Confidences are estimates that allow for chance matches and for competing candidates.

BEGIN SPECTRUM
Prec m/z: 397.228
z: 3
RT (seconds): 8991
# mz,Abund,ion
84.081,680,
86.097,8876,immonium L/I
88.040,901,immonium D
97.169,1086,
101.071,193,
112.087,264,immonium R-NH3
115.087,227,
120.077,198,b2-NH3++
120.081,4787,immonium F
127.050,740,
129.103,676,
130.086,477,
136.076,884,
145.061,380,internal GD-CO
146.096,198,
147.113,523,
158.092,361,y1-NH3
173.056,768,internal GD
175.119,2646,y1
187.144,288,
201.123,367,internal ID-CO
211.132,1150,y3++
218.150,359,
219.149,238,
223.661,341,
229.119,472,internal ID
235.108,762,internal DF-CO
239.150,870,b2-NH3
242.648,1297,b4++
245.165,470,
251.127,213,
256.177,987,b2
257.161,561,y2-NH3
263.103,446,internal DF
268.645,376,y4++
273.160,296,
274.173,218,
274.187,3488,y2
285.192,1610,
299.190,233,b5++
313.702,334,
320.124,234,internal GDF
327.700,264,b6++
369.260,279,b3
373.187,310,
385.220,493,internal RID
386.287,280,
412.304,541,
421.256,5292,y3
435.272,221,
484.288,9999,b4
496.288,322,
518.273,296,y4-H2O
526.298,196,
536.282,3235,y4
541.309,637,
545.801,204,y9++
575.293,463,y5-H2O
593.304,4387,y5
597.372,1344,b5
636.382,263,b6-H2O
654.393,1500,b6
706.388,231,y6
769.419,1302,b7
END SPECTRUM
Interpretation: VRIDLGDFVR
Assignment confidence: 99%
Modifications: none
Elemental formula: C53H88N16O15
Theoretical neutral mass: 1188.6615 Da
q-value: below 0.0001
Protein: Dynein heavy chain, cytoplasmic (Dhc64C, P37276)
Location: 2495-2504
Species: Drosophila melanogaster
Precursor neutral mass: 1188.662 Da

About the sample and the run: The biological source of the sample is Drosophila melanogaster. Conditions of this sample: strain: S2R+; material: cells; genotype: control knockdown (lacZ dsRNA). Cleaved with trypsin. Fragmentation: HCD; instrument: Q Exactive Plus.